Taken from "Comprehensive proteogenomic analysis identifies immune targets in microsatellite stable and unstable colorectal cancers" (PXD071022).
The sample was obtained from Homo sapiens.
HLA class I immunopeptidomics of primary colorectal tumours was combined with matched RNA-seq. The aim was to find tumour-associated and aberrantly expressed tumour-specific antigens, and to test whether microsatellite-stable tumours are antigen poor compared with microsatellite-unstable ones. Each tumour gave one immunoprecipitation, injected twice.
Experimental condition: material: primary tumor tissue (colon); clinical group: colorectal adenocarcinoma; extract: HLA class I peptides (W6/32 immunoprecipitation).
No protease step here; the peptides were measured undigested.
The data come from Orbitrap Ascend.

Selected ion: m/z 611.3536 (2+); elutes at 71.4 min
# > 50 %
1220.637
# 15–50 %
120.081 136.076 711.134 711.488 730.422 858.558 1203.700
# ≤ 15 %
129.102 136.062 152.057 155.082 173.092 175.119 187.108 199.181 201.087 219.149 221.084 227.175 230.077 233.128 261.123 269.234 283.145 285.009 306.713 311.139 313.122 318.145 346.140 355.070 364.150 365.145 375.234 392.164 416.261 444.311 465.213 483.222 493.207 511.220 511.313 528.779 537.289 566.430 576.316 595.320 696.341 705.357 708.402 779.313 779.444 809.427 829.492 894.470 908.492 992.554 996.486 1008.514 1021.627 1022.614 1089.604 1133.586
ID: EAYFVPLVKR
Certainty: 0.99
Molecular formula: C59H92N14O14
Calculated monoisotopic mass: 1220.6917 Da
Error: +0.7 ppm
Bonds covered: 5 of 9
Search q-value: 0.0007
Species: Homo sapiens
Interpreted peaks: 120.081 = F immonium; 136.076 = Y immonium; 173.092 = a2; 175.119 = y1; 201.087 = b2; 306.713 = y5^2+; 346.140 = b3-H2O; 364.150 = b3; 483.222 = a4; 493.207 = b4-H2O; 511.220 = b4; 511.313 = y8^2+; 711.488 = y6; 858.558 = y7; 1021.627 = y8
Apparently also in the isolation window: MPYVSQVAIGR (2+, m/z 610.83): 392.164 = b3; 416.261 = y4; 730.422 = y7; 829.492 = y8; 992.554 = y9; 1089.604 = y10